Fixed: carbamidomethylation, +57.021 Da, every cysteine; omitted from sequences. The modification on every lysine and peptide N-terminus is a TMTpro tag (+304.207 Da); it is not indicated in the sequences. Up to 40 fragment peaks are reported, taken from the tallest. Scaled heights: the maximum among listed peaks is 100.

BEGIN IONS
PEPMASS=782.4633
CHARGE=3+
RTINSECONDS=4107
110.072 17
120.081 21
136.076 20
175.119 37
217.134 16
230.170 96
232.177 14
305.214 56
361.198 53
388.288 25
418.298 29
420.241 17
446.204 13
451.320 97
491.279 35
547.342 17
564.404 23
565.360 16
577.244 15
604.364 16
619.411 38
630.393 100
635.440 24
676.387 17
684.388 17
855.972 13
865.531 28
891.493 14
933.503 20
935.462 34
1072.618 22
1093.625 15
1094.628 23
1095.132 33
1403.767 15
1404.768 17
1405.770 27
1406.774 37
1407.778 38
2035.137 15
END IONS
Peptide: LEESGDKITEALK [99%]
PTMs: only the fixed ones | Molecular formula: C85[13C]21H180N18[15N]6O33 | Theoretical neutral mass: 2344.3671 Da | Share of listed intensity explained: 31% | Backbone bonds with an ion: 9 of 12 | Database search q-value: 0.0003 | Measured neutral mass: 2344.368 Da | Residues whose order the peaks leave open: S4-D6, T9-E10
Peaks accounted for:
451.320: y1
305.214: tag ion
935.462: b6
418.298: b1
865.531: y5
635.440: y3
564.404: y2
547.342: b2
684.388: b7++
676.387: b3
891.493: b11++
855.972: b10++

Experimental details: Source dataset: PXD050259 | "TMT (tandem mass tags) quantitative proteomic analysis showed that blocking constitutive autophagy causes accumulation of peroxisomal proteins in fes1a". Sample origin: Arabidopsis thaliana. The sample: material: seedlings; medium: MS solid medium. The peptides come from proteins digested with trypsin. Tandem mass spectra were obtained on Q Exactive HF by means of HCD fragmentation.